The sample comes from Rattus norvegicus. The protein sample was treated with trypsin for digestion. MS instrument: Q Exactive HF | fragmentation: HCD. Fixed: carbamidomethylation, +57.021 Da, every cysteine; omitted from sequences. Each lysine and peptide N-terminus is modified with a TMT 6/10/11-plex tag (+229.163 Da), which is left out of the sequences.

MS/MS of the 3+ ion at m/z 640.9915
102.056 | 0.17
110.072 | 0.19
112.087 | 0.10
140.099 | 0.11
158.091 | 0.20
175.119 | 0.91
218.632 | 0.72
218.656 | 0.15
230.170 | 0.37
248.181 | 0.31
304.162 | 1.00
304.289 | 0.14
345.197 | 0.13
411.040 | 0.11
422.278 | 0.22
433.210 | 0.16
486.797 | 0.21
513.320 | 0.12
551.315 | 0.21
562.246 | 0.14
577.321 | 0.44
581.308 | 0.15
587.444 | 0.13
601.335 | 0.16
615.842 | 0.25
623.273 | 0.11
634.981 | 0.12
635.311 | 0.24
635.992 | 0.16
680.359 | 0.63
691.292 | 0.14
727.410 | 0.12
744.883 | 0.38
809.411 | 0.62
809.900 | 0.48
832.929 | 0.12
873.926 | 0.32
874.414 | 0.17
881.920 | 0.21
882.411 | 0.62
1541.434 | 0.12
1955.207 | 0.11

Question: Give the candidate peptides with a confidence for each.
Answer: KQQEEEEEEER
Match confidence: 99%

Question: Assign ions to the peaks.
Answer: 102.056 = immonium E, 112.087 = immonium R-NH3, 158.091 = y1-NH3, 175.119 = y1, 230.170 = whole tag, 304.162 = y2, 422.278 = b3++, 433.210 = y3, 486.797 = b4++, 551.315 = b5++, 562.246 = y4, 615.842 = b6++, 634.981 = parent-H2O+++, 635.311 = parent-NH3+++, 680.359 = b7++, 691.292 = y5, 744.883 = b8++, 809.411 = b9++, 873.926 = b10++

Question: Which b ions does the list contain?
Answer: b3, b4, b5, b6, b7, b8, b9 and b10.

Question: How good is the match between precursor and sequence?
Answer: Compared with the calculated m/z (640.9899), the error amounts to +2.5 ppm.